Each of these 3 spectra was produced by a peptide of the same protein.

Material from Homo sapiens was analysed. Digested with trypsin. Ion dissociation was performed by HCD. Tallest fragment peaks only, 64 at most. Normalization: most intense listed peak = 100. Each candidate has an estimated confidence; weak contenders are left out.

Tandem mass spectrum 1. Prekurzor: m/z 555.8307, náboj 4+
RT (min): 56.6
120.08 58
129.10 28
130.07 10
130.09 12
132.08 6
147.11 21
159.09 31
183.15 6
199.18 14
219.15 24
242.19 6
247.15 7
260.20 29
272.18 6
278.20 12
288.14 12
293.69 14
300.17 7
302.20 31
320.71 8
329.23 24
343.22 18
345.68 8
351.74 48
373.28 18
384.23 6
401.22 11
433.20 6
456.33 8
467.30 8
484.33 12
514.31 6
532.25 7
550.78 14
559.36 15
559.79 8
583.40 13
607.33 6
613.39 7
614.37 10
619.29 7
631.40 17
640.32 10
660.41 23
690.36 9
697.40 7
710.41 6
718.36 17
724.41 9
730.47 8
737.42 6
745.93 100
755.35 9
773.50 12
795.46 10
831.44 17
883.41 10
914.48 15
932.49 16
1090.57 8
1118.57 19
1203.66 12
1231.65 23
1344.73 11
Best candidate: KKQVFVPYRDSVLTWLLK, probability 0.99
Fragment annotation: 147.11: y1; 260.20: y2; 373.28: y3; 559.36: y4; 660.41: y5; 773.50: y6; 697.40: y11 2+; 745.93: y12 2+; 795.46: y13 2+; 129.10: b2 2+; 484.33: b4; 631.40: b5; 730.47: b6; 724.41: b12 2+; 130.09: y1-NH3; 242.19: y2-H2O; 737.42: y12-NH3 2+; 467.30: b4-NH3; 613.39: b5-H2O; 614.37: b5-NH3; 456.33: a4; 219.15: int VF-CO; 247.15: int VF; 272.18: int WL-CO; 288.14: int TW; 300.17: int WL; 401.22: int LTW; 532.25: int PYRD; 619.29: int PYRDS; 718.36: int PYRDSV; 120.08: immonium F; 159.09: immonium W

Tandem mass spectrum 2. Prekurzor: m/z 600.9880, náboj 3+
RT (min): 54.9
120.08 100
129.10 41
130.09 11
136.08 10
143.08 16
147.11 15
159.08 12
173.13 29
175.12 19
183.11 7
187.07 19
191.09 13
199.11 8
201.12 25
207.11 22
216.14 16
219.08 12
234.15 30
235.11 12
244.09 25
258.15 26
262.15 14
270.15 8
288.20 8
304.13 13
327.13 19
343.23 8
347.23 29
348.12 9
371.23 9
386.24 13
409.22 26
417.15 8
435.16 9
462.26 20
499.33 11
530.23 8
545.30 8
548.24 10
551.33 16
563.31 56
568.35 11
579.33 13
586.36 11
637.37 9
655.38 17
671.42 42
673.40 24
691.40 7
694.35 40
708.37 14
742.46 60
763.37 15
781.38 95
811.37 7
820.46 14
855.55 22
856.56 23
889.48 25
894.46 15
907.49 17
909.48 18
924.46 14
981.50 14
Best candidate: KSGLLSSFSLSMTDLSK, probability 0.99
Fragment annotation: 147.11: y1; 234.15: y2; 347.23: y3; 462.26: y4; 563.31: y5; 694.35: y6; 781.38: y7; 894.46: y8; 981.50: y9; 216.14: b2; 386.24: b4; 499.33: b5; 586.36: b6; 673.40: b7; 820.46: b8; 907.49: b9; 129.10: y1-H2O; 130.09: y1-NH3; 545.30: y5-H2O; 763.37: y7-H2O; 199.11: b2-NH3; 568.35: b6-H2O; 655.38: b7-H2O; 889.48: b9-H2O; 173.13: int LS-CO; 183.11: int LS-H2O; 191.09: int SM-CO; 201.12: int LS; 207.11: int SF-CO; 219.08: int SM; 235.11: int SF; 258.15: int SGL; 348.12: int MTD; 435.16: int SMTD; 120.08: immonium F

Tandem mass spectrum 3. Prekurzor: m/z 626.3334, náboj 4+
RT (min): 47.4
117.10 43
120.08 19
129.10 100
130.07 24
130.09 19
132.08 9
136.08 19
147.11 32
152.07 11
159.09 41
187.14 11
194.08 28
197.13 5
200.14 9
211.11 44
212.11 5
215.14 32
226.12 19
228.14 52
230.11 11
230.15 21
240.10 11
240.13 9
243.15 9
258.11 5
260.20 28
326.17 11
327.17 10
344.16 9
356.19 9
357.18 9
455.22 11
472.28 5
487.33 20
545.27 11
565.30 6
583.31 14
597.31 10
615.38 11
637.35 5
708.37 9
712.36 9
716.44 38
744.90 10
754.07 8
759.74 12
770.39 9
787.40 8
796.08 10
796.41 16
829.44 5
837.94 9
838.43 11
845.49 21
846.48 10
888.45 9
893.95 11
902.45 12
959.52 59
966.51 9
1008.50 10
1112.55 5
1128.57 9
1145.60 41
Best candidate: VQELTKEWTNKWNETQNILK, probability 0.99
Fragment annotation: 147.11: y1; 260.20: y2; 187.14: y3 2+; 487.33: y4; 615.38: y5; 716.44: y6; 845.49: y7; 959.52: y8; 1145.60: y9; 637.35: y10 2+; 744.90: y12 2+; 837.94: y13 2+; 902.45: y14 2+; 966.51: y15 2+; 228.14: b2; 357.18: b3; 893.95: b14 2+; 1008.50: b16 2+; 129.10: y1-H2O; 130.09: y1-NH3; 1128.57: y9-NH3; 211.11: b2-NH3; 200.14: a2; 197.13: int LT-H2O; 212.11: int TQ-H2O; 215.14: int LT; 230.11: int TQ; 230.15: int TK; 240.10: int QE-H2O; 243.15: int NK; 258.11: int QE; 344.16: int TQN; 356.19: int QNI; 472.28: int ELTK; 545.27: int TKEW; 159.09: immonium W

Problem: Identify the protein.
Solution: Kinesin-like protein KIF16B (KIF16B, Q96L93).

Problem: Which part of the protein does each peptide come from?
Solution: KKQVFVPYRDSVLTWLLK (303-320), VQELTKEWTNKWNETQNILK (415-434), KSGLLSSFSLSMTDLSK (565-581).

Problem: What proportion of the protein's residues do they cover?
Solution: 55 of the 1317 residues, or 4%.